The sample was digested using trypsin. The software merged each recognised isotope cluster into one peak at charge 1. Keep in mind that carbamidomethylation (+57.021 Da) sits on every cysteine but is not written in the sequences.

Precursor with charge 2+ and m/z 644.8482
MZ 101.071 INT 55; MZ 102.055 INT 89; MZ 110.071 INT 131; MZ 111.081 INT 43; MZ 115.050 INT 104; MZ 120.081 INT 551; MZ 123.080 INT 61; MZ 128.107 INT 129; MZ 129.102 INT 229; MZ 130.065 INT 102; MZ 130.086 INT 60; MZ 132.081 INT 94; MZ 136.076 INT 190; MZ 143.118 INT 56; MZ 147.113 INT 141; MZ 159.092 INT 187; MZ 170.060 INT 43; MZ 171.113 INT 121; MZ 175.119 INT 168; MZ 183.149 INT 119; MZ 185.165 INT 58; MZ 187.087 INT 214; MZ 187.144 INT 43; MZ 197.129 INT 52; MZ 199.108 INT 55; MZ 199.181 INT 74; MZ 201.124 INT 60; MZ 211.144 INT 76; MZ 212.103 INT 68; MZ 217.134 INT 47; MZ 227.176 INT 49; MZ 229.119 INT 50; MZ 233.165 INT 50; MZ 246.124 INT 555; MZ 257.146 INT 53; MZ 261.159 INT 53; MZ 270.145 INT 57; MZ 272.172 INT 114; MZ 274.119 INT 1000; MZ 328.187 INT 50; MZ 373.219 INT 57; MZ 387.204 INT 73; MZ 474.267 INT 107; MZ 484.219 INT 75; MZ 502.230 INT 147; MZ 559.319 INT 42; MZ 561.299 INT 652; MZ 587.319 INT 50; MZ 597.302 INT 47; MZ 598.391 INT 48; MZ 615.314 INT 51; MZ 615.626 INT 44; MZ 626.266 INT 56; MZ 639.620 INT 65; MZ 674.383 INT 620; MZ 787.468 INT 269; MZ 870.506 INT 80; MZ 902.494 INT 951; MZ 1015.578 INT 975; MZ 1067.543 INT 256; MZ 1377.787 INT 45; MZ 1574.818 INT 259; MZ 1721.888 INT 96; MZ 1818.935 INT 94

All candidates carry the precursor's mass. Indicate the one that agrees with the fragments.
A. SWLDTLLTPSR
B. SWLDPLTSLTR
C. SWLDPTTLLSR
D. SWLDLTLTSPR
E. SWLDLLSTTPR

E, sequence SWLDLLSTTPR. Tally of matched b and y ions: 7 for A, 7 for B, 7 for C, 10 for D and 13 for E.

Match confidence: 99%
Interpreted peaks:
immonium W: 159.092
int(TP-28): 171.113
y1: 175.119
int(TP): 199.108
int(LL-28): 199.181
int(LS): 201.124
int(LL): 227.176
int(LD): 229.119
a2: 246.124
y2: 272.172
b2: 274.119
y3: 373.219
b3: 387.204
y4: 474.267
b4-18: 484.219
b4: 502.230
y5: 561.299
a5: 587.319
b5-18: 597.302
b5: 615.314
y6: 674.383
y7: 787.468
y8: 902.494
y9: 1015.578